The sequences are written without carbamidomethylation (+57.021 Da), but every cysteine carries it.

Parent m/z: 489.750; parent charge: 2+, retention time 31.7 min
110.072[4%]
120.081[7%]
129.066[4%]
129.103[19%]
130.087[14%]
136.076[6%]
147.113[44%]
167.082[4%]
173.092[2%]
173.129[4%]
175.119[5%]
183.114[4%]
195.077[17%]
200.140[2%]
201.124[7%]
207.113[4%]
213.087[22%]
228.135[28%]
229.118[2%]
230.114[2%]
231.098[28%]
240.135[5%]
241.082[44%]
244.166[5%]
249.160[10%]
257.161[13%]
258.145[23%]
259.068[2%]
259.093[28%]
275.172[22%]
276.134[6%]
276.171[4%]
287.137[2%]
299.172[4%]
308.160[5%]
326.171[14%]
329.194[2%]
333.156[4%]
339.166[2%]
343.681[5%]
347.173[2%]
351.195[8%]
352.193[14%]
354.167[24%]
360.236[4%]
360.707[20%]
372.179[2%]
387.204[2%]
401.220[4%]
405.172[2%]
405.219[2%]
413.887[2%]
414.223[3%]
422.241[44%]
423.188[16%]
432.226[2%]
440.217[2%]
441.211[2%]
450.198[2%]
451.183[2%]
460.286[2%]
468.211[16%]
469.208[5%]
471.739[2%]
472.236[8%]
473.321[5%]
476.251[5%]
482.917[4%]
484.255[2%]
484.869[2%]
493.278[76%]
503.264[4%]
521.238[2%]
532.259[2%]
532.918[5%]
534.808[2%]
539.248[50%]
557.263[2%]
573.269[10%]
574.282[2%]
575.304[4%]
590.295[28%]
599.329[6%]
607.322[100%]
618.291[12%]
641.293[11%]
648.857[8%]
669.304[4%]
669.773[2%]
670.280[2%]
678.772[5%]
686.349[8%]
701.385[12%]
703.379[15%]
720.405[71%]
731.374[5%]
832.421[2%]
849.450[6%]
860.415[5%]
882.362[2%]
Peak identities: y1 (147.11), y2 (275.17), y3 (422.24), y4 (493.28), y5 (607.32), y6 (720.41), y6^2 (360.71), y7 (849.45), b2 (259.09), b3 (372.18), b5 (557.26), y1-18 (129.10), y1-17 (130.09), y2-18 (257.16), y2-17 (258.15), y3-17 (405.22), y4-17 (476.25), y5-17 (590.30), y6-17 (703.38), y6-17^2 (352.19), y7-17 (832.42), b2-18 (241.08), b3-18 (354.17), b4-18 (468.21), b5-18 (539.25), a2 (231.10), internal-LN-28 (200.14), internal-LN (228.14), internal-FQ (276.13), internal-LNA (299.17), internal-NAF (333.16), internal-AFQ (347.17), imm. F (120.08)
Peptide: EELNAFQK, probability 0.99
Modifications: none; Matched intensity: 70%; Backbone bonds with an ion: 7 of 7; From protein: Mitochondrial Rho GTPase 2 (RHOT2, Q8IXI1); Residues: 207-214; Protein's organism: Homo sapiens; Precursor neutral mass: 977.485 Da

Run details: Organism of origin: Homo sapiens. The peptide ions were fragmented by HCD.